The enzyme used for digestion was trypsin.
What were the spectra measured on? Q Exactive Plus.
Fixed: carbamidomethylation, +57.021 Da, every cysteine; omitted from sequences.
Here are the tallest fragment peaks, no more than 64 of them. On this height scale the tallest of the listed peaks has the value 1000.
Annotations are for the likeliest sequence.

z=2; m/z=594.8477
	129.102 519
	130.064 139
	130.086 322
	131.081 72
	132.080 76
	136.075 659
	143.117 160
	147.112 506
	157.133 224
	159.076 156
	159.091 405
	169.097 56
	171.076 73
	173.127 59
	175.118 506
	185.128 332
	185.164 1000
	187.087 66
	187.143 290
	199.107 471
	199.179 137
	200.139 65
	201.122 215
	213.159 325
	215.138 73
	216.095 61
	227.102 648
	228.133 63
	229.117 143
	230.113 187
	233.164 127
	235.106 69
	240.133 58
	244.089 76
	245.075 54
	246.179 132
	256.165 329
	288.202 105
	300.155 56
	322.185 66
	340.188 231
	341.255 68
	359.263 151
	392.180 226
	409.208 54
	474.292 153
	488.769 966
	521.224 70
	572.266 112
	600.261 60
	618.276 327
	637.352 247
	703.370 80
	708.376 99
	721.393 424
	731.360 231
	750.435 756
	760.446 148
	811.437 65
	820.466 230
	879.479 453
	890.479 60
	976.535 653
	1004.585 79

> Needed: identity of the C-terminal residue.
It is lysine (K).

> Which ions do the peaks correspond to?
185.164 is a2, 488.769 is y8^2, 750.435 is y6, 136.075 is imm Y, 976.535 is y8, 227.102 is int PE, 129.102 is y1-H2O, 147.112 is y1, 199.107 is int PE-CO, 879.479 is y7, 618.276 is int PELYD, 213.159 is b2, 130.086 is y1-NH3, 637.352 is y5, 340.188 is int LPE, 731.360 is int PELYDL, 392.180 is int LYD, 201.122 is int DL-CO, 474.292 is y4, 359.263 is y3, 229.117 is int DL, 246.179 is y2, 521.224 is int ELYD, 341.255 is y3-H2O

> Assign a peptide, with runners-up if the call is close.
VLPELYDLVK, 99%

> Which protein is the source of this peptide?
alpha-L-fucosidase (PTTT1_LOCUS22677, A0A8J9X3G1), residues 222 to 231.

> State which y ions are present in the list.
y1, y2, y3, y4, y5, y6, y7 and y8.